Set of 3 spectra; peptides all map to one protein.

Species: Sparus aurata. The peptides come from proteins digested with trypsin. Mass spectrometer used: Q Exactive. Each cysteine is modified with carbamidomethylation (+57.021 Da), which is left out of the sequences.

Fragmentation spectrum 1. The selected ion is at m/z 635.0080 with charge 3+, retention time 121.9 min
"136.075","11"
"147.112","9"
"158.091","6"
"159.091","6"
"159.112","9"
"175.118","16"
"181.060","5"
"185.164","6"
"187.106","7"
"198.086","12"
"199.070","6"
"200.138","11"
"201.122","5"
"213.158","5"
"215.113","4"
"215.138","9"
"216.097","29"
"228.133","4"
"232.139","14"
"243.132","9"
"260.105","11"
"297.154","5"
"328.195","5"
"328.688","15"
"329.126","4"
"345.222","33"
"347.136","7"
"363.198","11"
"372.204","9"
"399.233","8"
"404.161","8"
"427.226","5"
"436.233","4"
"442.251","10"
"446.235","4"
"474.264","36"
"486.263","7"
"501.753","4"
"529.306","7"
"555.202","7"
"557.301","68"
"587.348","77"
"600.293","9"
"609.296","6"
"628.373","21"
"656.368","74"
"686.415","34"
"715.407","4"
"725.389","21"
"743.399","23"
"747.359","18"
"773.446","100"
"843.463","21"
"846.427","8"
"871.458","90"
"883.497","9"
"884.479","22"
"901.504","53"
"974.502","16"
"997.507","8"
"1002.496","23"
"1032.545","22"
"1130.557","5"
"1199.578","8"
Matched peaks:
175.118  y1
232.139  y2
345.222  y3
474.264  y4
587.348  y5
686.415  y6
773.446  y7
901.504  y8
1032.545  y9
399.233  b3
486.263  b4
557.301  b5
656.368  b6
328.688  b6²⁺
743.399  b7
372.204  b7²⁺
871.458  b8
436.233  b8²⁺
1002.496  b9
501.753  b9²⁺
1130.557  b10
609.296  b11²⁺
158.091  y1-NH3
215.113  y2-NH3
328.195  y3-NH3
883.497  y8-H2O
884.479  y8-NH3
442.251  y8-H2O²⁺
725.389  b7-H2O
363.198  b7-H2O²⁺
427.226  b8-H2O²⁺
1199.578  b11-H2O
600.293  b11-H2O²⁺
529.306  a5
628.373  a6
715.407  a7
843.463  a8
974.502  a9
159.112  internal VS-CO
185.164  internal VI-CO
187.106  internal VS
198.086  internal SQ-H2O
213.158  internal VI
215.138  internal IE-CO
216.097  internal SQ
243.132  internal IE
260.105  internal QM
329.126  internal SQM-H2O
347.136  internal SQM
Hits:
- RIESAVSQMQSVIELGR, probability 99%

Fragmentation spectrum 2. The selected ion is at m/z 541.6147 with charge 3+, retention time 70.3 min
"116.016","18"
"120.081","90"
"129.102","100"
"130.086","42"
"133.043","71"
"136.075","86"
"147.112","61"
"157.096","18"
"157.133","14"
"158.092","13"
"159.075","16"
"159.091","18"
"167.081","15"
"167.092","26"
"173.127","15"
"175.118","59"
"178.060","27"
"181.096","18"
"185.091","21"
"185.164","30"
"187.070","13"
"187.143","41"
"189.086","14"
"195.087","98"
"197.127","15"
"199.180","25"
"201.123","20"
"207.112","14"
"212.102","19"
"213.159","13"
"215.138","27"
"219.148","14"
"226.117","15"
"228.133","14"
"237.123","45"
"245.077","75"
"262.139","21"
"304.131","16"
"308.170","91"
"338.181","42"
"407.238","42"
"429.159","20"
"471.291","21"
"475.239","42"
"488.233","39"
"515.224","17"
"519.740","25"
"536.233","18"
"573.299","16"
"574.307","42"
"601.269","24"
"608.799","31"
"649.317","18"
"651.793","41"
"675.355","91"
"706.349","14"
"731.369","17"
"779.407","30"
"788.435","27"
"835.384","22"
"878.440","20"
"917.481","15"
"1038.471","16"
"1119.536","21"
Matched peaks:
175.118  y1
338.181  y2
475.239  y3
574.307  y4
675.355  y5
788.435  y6
917.481  y7
1119.536  y9
608.799  y10²⁺
195.087  b2
308.170  b3
407.238  b4
706.349  b7
835.384  b8
158.092  y1-NH3
167.092  a2
429.159  internal PSDE
136.075  imm(Y)
Hits:
- GHLVPSDEITVHYR, probability 99%

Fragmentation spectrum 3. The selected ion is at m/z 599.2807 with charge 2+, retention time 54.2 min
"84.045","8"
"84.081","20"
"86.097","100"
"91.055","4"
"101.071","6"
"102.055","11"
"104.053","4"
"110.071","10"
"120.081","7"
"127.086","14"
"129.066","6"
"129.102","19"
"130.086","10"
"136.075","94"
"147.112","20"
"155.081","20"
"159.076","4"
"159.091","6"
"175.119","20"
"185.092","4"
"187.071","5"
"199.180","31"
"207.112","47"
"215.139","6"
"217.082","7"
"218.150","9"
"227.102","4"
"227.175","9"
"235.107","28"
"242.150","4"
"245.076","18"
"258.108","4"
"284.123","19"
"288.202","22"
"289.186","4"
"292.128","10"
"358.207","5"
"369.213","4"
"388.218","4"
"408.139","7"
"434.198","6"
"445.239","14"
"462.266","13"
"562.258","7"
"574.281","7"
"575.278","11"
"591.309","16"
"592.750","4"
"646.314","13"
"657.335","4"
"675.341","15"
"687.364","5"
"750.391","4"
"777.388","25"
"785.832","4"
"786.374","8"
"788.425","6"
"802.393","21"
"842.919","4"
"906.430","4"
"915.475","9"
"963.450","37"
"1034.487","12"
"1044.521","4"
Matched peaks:
175.119  y1
462.266  y4
591.309  y5
777.388  y6
906.430  y7
963.450  y8
1034.487  y9
235.107  b2
292.128  b3
445.239  y4-NH3
574.281  y5-NH3
207.112  a2
258.108  internal AGE
84.045  imm(E-H2O)
102.055  imm(E)
136.075  imm(Y)
159.091  imm(W)
Hits:
- YAGEWETSVR, probability 99%

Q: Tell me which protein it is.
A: Isoleucine--tRNA ligase, cytoplasmic (IARS1, A0A671U5C9).

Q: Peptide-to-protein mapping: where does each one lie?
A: YAGEWETSVR (153-162), RIESAVSQMQSVIELGR (843-859), GHLVPSDEITVHYR (1027-1040).

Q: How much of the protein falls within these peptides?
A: 41 of 1294 residues (3%).